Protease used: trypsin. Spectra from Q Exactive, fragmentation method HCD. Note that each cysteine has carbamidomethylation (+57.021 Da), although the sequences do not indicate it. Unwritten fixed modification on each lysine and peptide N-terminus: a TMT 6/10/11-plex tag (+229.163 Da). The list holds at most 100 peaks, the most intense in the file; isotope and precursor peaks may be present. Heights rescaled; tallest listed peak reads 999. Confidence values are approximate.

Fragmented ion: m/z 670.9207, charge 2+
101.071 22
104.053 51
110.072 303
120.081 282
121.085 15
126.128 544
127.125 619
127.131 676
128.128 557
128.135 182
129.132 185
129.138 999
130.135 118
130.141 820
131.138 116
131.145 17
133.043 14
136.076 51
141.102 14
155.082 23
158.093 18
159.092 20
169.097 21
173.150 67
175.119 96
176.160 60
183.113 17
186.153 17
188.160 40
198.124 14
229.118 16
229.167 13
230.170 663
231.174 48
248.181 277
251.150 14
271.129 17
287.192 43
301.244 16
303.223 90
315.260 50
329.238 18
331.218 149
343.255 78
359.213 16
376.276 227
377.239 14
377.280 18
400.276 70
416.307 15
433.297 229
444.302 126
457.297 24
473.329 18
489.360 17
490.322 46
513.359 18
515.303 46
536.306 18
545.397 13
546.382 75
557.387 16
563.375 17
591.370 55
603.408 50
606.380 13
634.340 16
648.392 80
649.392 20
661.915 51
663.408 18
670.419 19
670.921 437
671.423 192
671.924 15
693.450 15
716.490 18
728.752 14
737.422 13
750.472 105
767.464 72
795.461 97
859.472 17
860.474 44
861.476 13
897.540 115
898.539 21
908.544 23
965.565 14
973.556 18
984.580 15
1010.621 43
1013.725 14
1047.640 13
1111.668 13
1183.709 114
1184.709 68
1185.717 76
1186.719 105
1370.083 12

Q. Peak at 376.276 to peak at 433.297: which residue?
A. Gap of 57.021 observed, consistent with residue mass 57.021 for glycine (G).

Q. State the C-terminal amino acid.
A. K (lysine).

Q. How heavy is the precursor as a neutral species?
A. Result 1339.827 Da; calc: (m/z − 1.00728) × 2.

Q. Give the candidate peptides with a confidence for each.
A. TLFGFLGK
How sure: almost certain

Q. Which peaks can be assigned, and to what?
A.
* 376.28 = y1
* 433.30 = y2
* 546.38 = y3
* 693.45 = y4
* 750.47 = y5
* 897.54 = y6
* 1010.62 = y7
* 331.22 = b1
* 444.30 = b2
* 591.37 = b3
* 648.39 = b4
* 795.46 = b5
* 908.54 = b6
* 965.57 = b7
* 303.22 = a1
* 416.31 = a2
* 563.38 = a3
* 767.46 = a5
* 661.92 = precursor-H2O^2
* 670.92 = precursor^2
* 120.08 = F immonium
* 230.17 = tag ion
* 126.13 = reporter ion
* 127.13 = reporter ion
* 127.13 = reporter ion
* 128.13 = reporter ion
* 128.14 = reporter ion
* 129.13 = reporter ion
* 129.14 = reporter ion
* 130.14 = reporter ion
* 130.14 = reporter ion
* 131.14 = reporter ion
* 131.15 = reporter ion
* 121.09 = F immonium iso1
* 231.17 = tag ion iso1
* 377.28 = y1 iso1
* 649.39 = b4 iso1
* 671.42 = precursor^2 iso1
* 671.92 = precursor^2 iso2
* 898.54 = y6 iso1

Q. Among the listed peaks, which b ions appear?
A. b1, b2, b3, b4, b5, b6 and b7.

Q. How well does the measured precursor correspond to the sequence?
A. The expected m/z is 670.9208, making the error -0.1 ppm.

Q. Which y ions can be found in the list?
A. y1, y2, y3, y4, y5, y6 and y7.